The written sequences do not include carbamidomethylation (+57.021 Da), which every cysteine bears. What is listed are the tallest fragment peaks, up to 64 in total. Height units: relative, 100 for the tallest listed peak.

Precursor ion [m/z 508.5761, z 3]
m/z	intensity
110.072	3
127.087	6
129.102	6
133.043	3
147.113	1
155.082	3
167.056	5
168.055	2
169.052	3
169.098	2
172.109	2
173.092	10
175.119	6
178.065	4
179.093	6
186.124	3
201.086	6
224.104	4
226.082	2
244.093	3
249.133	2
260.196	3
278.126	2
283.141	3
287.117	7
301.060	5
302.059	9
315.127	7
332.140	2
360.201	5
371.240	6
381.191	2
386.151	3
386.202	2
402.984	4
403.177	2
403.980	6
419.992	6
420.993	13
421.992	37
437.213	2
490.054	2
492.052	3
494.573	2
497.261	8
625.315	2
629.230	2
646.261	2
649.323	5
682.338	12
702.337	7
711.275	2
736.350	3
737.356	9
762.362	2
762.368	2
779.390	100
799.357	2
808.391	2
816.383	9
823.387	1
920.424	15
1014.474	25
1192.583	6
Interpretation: CK[+43.0058]AENVPGQHGQR 0.70; alternatively [+43.0058]-CKAENVPGQHGQR 0.20
Localization is not certain.
Source protein: Small ribosomal subunit protein uS4 (rpsD, O52759) | Residues: 32-44 | Species: Pseudomonas aeruginosa | Neutral mass: 1522.706 Da
Ions assigned for the leading candidate: imm H at 110.072; a1 at 133.043; y1 at 175.119; y4++ at 249.133; int PGQ at 283.141; int AEN at 315.127; b2 at 332.140; y3 at 360.201; b3-NH3 at 386.151; b3 at 403.177; y4 at 497.261; y5 at 625.315; b5-NH3 at 629.230; b5 at 646.261; y6 at 682.338; y7-NH3 at 762.362; y7 at 779.390; y11 at 1192.583

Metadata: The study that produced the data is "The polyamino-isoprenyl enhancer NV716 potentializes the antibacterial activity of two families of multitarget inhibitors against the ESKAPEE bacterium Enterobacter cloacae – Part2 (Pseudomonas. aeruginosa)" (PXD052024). Sample organism: Pseudomonas aeruginosa BWHPSA046. The sample: strain: PAO1; material: total cell lysate; extract: streptavidin enrichment of desthiobiotin-clicked proteins. Peptides were generated by digestion with trypsin. These spectra were measured on Q Exactive Plus. Peaks come from MaxQuant's processed lists, in which most multiply charged fragments are given as 1+.